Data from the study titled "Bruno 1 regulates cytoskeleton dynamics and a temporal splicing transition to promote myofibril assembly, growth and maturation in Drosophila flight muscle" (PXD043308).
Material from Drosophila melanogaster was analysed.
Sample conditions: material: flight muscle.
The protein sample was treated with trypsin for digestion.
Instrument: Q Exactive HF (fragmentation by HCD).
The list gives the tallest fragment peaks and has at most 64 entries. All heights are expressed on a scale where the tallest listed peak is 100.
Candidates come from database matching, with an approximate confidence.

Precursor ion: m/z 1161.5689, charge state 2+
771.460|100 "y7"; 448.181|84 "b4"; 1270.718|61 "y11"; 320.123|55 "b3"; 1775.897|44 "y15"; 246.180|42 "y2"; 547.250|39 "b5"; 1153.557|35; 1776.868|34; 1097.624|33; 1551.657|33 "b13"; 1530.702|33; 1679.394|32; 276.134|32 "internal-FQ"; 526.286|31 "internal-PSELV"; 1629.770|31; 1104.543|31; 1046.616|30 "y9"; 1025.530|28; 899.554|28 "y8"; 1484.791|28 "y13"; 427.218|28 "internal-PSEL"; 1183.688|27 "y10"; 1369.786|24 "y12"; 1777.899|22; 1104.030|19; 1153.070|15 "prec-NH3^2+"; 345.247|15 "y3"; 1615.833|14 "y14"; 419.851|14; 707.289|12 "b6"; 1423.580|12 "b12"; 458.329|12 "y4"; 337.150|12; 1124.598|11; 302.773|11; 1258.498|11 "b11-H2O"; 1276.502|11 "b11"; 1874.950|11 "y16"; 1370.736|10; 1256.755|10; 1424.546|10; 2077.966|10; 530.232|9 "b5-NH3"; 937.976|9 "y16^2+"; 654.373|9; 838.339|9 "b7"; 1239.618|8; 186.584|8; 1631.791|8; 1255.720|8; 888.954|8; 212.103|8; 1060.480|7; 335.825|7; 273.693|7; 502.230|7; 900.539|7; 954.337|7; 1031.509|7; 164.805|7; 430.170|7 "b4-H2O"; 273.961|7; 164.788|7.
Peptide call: DGFQVC(+57.02)MDVSHFKPSELVVK - 99%
PTMs: carbamidomethylation on C6
Elemental formula: C103H160N26O31S2
Mass error: +2.1 ppm
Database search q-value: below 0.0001
Source protein: Heat shock protein 23 (Hsp23, P02516)
Location: 69-88
Species: Drosophila melanogaster